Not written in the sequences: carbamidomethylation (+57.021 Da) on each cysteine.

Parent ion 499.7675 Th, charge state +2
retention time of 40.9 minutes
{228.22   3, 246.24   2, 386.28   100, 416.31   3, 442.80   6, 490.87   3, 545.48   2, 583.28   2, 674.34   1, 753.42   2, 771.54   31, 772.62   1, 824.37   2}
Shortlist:
  GGLPEEGLAR (confidence 0.99)
Modifications: none | Calculated mass: 997.5193 Da | Precursor mass error: +1.2 ppm | Backbone bonds with an ion: 7 of 9 | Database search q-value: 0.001 | Observed mass: 997.520 Da
Explained peaks: 246.24 [y2] | 416.31 [y4] | 545.48 [y5] | 674.34 [y6] | 771.54 [y7] | 386.28 [y7 2+] | 442.80 [y8 2+] | 583.28 [b6] | 824.37 [b9] | 490.87 [precursor-H2O 2+] | 772.62 [y7 13C]

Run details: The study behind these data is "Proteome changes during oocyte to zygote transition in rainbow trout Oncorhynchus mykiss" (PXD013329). Material from Oncorhynchus mykiss was analysed. Sample conditions: material: egg; extract: 1% SDS lysate, in-gel trypsin digest. Proteins were digested with trypsin. MS/MS on LTQ Orbitrap Elite, fragmentation by CID. Fragment tolerance: 0.5 m/z.